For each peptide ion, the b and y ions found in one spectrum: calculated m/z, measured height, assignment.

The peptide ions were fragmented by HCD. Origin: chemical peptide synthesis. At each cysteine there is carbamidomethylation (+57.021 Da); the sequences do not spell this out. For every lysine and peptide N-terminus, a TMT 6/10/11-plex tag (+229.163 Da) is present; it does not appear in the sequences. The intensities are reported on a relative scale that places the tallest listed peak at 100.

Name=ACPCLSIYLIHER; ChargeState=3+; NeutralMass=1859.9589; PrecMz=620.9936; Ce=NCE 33
|M/Z|Height|ion|
|:---|:---|:---|
|1307.669|2|b9|
|1303.683|1|y10|
|1194.585|5|b8|
|1143.652|7|y9|
|1030.568|42|y8|
|943.536|25|y7|
|918.438|32|b6|
|830.452|99|y6|
|718.321|57|b4|
|667.389|62|y5|
|572.330|2|y9(2+)|
|558.291|3|b3|
|554.305|64|y4|
|515.788|6|y8(2+)|
|472.272|7|y7(2+)|
|461.238|100|b2|
|441.220|45|y3|
|415.730|26|y6(2+)|
|334.198|9|y5(2+)|
|304.162|13|y2|
|301.207|5|b1|
|277.656|7|y4(2+)|
|221.114|9|y3(2+)|
|175.119|24|y1|
END

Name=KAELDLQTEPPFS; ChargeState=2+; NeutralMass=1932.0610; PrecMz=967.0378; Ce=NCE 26
|M/Z|Height|ion|
|:---|:---|:---|
|1486.852|8|b9|
|1357.809|1|b8|
|1256.761|2|b7|
|1128.703|1|b6|
|1015.619|3|b5|
|792.456|6|b10(2+)|
|743.930|15|b9(2+)|
|679.408|3|b8(2+)|
|628.884|5|b7(2+)|
|587.428|2|b1|
|564.855|1|b6(2+)|
|447.224|100|y4|
|350.171|9|y3|
|253.118|1|y2|
END

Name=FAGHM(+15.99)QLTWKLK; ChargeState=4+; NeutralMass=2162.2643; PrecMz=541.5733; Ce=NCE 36
|M/Z|Height|ion|
|:---|:---|:---|
|1133.745|2|y5|
|1032.697|2|y4|
|894.505|2|b11(2+)|
|894.024|1|y11(2+)|
|846.618|3|y3|
|789.392|3|b5|
|761.465|6|y8(2+)|
|687.947|45|y7(2+)|
|642.356|32|b4|
|623.918|67|y6(2+)|
|596.352|1|y11(3+)|
|567.376|100|y5(2+)|
|553.665|2|y9(3+)|
|516.852|45|y4(2+)|
|515.771|5|b7(2+)|
|507.979|1|y8(3+)|
|505.297|73|b3|
|489.360|17|y2|
|459.229|21|b6(2+)|
|448.276|7|b2|
|423.812|19|y3(2+)|
|395.199|28|b5(2+)|
|377.239|4|b1|
|376.276|24|y1|
|321.682|62|b4(2+)|
END

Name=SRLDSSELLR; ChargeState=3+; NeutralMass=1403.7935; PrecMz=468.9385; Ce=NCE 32
|M/Z|Height|ion|
|:---|:---|:---|
|1117.605|4|b8|
|1004.521|5|b7|
|932.505|3|y8|
|819.421|7|y7|
|704.394|47|y6|
|617.362|15|y5|
|615.848|21|b9(2+)|
|559.306|49|b8(2+)|
|544.807|1|y9(2+)|
|530.330|11|y4|
|502.764|55|b7(2+)|
|438.243|5|b6(2+)|
|401.287|17|y3|
|394.727|4|b5(2+)|
|351.211|100|b4(2+)|
|317.202|1|b1|
|293.697|1|b3(2+)|
|288.203|5|y2|
|237.155|11|b2(2+)|
|175.119|43|y1|
END

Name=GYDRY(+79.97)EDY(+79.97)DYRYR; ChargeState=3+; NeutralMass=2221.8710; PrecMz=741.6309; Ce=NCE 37
|M/Z|Height|ion|
|:---|:---|:---|
|1015.403|19|y6|
|865.305|7|b10(2+)|
|783.773|56|b9(2+)|
|726.260|17|b8(2+)|
|657.347|48|y4|
|604.745|100|b7(2+)|
|565.282|70|b3|
|547.231|22|b6(2+)|
|508.205|16|y6(2+)|
|482.710|5|b5(2+)|
|450.255|14|b2|
|361.195|26|b4(2+)|
|338.182|39|y2|
|329.177|56|y4(2+)|
|287.192|13|b1|
|175.119|55|y1|
END

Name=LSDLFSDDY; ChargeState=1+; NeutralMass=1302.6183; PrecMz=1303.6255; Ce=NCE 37
|M/Z|Height|ion|
|:---|:---|:---|
|1122.552|5|b8|
|1007.525|6|b7|
|892.498|2|b6|
|805.466|8|b5|
|658.397|19|b4|
|545.313|100|b3|
|430.286|8|b2|
|343.254|15|b1|
END